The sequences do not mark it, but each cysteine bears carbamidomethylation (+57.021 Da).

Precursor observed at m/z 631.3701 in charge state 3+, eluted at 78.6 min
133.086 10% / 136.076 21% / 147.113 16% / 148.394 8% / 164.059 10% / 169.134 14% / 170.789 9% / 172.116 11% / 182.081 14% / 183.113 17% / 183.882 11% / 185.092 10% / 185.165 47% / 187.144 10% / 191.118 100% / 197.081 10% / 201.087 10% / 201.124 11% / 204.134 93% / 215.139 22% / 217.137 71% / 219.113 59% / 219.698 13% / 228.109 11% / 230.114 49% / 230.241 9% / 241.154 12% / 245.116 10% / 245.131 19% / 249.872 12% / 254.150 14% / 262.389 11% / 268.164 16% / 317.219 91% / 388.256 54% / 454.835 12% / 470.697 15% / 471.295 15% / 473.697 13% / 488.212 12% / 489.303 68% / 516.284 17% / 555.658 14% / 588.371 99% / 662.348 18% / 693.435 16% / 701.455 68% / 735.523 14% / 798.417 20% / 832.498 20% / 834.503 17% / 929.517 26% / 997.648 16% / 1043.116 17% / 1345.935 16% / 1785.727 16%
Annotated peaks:
147.113	y1
204.134	y2
317.219	y3
388.256	y4
489.303	y5
588.371	y6
701.455	y7
832.498	y8
219.113	b2
662.348	b6
471.295	y5-H2O
929.517	b9-H2O
191.118	a2
183.113	int. VT-H2O
187.144	int. TL-CO
201.124	int. VT
215.139	int. TL
217.137	int. LM-CO
230.114	int. TQ
245.131	int. LM
Possible identities:
1) AFTTQLATLLMLVTALGK (0.99)
PTMs: none
Calculated mass: 1891.0853 Da
Matched intensity: 65%
Backbone bonds with an ion: 10 of 17
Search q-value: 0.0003
Source protein: Glutamine--fructose-6-phosphate aminotransferase [isomerizing] (glmS, A0ABR9Z5S3)
Species: Vibrio anguillarum
Stretches of unproven order: A1-F2, T3-L6, A7-L10

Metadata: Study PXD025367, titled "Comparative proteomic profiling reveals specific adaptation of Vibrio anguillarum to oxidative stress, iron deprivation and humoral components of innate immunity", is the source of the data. Biological source: Vibrio anguillarum. The digesting enzyme was trypsin. The instrument in this experiment was Q Exactive; ions were fragmented by HCD.